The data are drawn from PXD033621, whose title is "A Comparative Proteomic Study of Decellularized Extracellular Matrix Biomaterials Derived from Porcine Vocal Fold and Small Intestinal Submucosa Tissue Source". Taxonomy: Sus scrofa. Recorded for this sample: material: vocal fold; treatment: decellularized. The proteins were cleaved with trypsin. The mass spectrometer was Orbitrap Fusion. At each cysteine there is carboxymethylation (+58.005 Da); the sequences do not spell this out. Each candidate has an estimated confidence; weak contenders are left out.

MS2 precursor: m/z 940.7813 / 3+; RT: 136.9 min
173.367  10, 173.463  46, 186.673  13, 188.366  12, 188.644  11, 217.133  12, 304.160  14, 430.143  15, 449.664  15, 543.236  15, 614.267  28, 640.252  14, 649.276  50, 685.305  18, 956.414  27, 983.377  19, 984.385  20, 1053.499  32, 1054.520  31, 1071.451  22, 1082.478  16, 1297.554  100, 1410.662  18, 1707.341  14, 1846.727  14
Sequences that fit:
- LEEDPDLQLPFLLPEDGYSCDVVR [tentative]
Observed mass: 2819.322 Da
Assigned peaks: 649.276 = y11++ | 956.414 = y8 | 1053.499 = b9 | 1071.451 = y9 | 1297.554 = y11